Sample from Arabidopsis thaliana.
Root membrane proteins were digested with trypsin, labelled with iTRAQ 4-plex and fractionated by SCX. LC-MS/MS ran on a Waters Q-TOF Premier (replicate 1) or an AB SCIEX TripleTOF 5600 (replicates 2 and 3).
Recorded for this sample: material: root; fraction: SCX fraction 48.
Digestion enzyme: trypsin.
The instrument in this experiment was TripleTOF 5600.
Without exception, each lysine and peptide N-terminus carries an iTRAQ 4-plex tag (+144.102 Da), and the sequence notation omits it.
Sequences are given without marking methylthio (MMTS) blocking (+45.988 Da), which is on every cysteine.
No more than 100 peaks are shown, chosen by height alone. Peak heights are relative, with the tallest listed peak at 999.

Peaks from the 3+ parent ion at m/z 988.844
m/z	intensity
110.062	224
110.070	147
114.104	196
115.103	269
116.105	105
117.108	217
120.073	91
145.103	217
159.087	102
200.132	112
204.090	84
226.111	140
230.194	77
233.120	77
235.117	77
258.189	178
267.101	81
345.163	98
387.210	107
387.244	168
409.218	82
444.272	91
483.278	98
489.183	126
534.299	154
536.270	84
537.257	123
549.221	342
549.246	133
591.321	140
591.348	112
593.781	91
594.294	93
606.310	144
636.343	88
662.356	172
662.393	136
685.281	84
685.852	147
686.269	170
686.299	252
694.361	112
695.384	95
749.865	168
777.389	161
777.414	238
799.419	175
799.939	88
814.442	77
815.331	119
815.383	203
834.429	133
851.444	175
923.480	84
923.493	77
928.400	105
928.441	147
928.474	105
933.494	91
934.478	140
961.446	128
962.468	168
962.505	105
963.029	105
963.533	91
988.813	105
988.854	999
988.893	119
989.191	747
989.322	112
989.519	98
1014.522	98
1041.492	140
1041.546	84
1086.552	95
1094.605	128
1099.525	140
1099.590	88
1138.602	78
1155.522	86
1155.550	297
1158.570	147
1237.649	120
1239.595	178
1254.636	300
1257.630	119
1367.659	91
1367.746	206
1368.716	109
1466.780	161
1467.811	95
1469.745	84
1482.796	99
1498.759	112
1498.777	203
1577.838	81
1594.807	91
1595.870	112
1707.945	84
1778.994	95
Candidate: LEFGADGQHSALQVLVNILEHPQCR, 0.99
Modifications: only the fixed ones | Formula: C126[13C]3H206N37[15N]O38S2 | Monoisotopic mass: 2963.4868 Da | Backbone bonds with an ion: 17 of 24 | Residues the ladder does not order: E2-F3, G7-Q8, A11-L12, L15-V16, P22-R25
Peak annotations:
549.221 y4
686.299 y5
815.331 y6
928.400 y7
1041.492 y8
1155.550 y9
1466.780 y12
1594.807 y13
933.494 y16^2
258.189 b1
534.299 b3
591.321 b4
662.356 b5
777.389 b6
962.468 b8
1099.525 b9
593.781 b10^2
685.852 b12^2
1498.759 b13
749.865 b13^2
799.419 b14^2
962.505 b17^2
1239.595 b11-18
230.194 a1
934.478 a8
409.218 HSAL internal
110.070 H immonium
114.104 reporter
115.103 reporter
116.105 reporter
117.108 reporter